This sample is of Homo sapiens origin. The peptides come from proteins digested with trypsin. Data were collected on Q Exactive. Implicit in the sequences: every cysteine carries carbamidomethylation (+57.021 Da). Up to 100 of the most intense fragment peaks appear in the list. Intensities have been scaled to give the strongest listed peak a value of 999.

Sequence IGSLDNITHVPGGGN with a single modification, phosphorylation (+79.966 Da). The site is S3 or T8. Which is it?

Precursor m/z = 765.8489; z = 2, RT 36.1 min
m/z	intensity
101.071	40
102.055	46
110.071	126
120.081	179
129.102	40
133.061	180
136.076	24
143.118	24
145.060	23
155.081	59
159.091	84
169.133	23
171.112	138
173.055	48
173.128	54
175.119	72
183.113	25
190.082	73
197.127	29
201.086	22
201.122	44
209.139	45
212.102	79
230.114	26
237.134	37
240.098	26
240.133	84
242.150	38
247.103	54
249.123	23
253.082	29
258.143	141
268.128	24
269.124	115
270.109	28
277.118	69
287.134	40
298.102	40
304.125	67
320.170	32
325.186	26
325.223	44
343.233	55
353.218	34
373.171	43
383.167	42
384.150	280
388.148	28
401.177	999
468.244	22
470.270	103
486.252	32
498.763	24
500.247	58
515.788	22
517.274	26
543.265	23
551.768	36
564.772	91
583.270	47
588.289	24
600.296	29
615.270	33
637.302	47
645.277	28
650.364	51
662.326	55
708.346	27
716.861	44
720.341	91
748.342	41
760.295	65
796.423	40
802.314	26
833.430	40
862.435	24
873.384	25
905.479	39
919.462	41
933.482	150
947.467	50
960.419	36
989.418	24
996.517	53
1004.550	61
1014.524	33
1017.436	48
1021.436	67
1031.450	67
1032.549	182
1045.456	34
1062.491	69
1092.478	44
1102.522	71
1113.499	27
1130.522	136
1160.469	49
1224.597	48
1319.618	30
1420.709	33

The peptide is IGSLDNIT(ph)HVPGGGN, with the modification on T8. The ions b3 at 258.143, b5 at 486.252 and y11 at 1160.469 fit T8 and not S3.

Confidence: 0.99
Identified fragments:
ion	m/z
y5	401.177
y5-NH3	384.150
b10-H3PO4	1032.549
y1	133.061
b9-H3PO4	933.482
b3	258.143
b2	171.112
b10	1130.522
H immonium	110.071
int PGGG	269.124
y8-H3PO4	720.341
b3-H2O	240.133
int PGG	212.102
y2	190.082
a10	1102.522
y11-H3PO4	1062.491
b9	1031.450
y4	304.125
int PG	155.081
y6	500.247
y3	247.103
int SL-CO	173.128
y10-H3PO4	947.467
y11	1160.469
y2-NH3	173.055
y7	637.302
b6-NH3	583.270
int HV-CO	209.139
prec-H3PO4(2+)	716.861
int SL	201.122
int GSLD	373.171
y9-H3PO4	833.430
b8-H3PO4	796.423
int HV	237.134
b4-H2O	353.218
b5	486.252
y14-H3PO4	1319.618
b6	600.296
int VP	197.127
b10-NH3	1113.499
int SL-H2O	183.113
a2	143.118
y12-H3PO4(2+)	588.289
int GS	145.060
int VP-CO	169.133
b5-H2O	468.244